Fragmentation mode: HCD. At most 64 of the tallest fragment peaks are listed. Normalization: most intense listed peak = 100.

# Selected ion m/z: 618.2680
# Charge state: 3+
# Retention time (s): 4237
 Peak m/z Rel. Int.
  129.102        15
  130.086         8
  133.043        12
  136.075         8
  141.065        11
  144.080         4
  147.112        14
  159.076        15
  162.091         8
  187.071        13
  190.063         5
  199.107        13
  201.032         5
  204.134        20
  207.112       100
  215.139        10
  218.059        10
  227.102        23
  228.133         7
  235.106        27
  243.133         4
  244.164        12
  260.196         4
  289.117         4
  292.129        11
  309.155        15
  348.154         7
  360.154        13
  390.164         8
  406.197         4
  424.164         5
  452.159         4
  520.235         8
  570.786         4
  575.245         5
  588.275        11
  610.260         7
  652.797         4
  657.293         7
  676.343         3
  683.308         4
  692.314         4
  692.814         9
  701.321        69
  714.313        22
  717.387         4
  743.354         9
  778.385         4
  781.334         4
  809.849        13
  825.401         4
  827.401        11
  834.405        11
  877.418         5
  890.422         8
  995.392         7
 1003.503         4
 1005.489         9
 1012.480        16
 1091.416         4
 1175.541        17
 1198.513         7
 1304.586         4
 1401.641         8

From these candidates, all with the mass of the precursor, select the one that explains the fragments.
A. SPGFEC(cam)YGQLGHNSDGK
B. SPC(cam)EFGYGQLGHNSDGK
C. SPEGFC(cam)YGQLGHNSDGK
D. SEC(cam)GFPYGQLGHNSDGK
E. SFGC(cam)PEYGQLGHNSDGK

The answer is E. The counts of b and y ions that match are 10 for A, 10 for B, 10 for C, 10 for D and 19 for E.

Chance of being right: 99%
Peaks accounted for: 147.112: y1, 204.134: y2, 406.197: y4, 520.235: y5, 657.293: y6, 714.313: y7, 827.401: y8, 1012.480: y10, 1175.541: y11, 588.275: y11²⁺, 1304.586: y12, 652.797: y12²⁺, 1401.641: y13, 701.321: y13²⁺, 781.334: y14²⁺, 809.849: y15²⁺, 235.106: b2, 292.129: b3, 452.159: b4, 129.102: y1-H2O, 130.086: y1-NH3, 692.314: y13-H2O²⁺, 692.814: y13-NH3²⁺, 207.112: a2, 424.164: a4, 190.063: internal GC(cam)-CO, 199.107: internal PE-CO, 218.059: internal GC(cam), 227.102: internal PE, 390.164: internal PEY, 575.245: internal PEYGQ, 133.043: immonium C(cam), 136.075: immonium Y